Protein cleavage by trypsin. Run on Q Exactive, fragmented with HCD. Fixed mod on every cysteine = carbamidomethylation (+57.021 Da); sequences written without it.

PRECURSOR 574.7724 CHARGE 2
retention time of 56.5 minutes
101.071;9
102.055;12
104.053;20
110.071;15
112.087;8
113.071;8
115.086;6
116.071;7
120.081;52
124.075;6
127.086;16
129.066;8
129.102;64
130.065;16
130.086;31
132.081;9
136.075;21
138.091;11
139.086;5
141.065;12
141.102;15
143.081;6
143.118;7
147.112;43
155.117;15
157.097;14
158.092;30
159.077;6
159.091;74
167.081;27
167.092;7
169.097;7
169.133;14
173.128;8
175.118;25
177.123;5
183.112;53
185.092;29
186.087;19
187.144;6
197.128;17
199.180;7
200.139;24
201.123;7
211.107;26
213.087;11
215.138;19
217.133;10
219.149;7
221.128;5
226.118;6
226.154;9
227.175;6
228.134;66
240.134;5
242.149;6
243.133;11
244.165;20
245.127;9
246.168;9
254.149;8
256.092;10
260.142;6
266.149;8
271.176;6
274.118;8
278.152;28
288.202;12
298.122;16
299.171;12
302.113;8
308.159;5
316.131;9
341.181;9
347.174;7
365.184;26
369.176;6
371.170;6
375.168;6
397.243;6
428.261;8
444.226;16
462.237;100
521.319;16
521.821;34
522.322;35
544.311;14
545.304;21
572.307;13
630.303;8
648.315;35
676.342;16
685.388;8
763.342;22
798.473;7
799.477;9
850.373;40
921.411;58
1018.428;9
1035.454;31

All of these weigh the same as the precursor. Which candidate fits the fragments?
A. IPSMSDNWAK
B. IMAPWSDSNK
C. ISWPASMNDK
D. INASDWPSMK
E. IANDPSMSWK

The answer is D. Matched fragment ions of the b and y series: 2 for A, 3 for B, 3 for C, 11 for D and 4 for E.

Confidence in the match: 99%
Explained peaks:
m/z 104.053: immonium M
m/z 129.102: y1-H2O
m/z 130.086: y1-NH3
m/z 147.112: y1
m/z 159.091: immonium W
m/z 200.139: a2
m/z 211.107: b2-NH3
m/z 228.134: b2
m/z 260.142: y2-H2O
m/z 271.176: a3
m/z 278.152: y2
m/z 298.122: int PSM-H2O
m/z 299.171: b3
m/z 316.131: int PSM
m/z 347.174: y3-H2O
m/z 365.184: y3
m/z 369.176: b4-NH3
m/z 371.170: int WPS
m/z 444.226: y4-H2O
m/z 462.237: y4
m/z 630.303: y5-H2O
m/z 648.315: y5
m/z 763.342: y6
m/z 850.373: y7
m/z 921.411: y8
m/z 1018.428: y9-NH3
m/z 1035.454: y9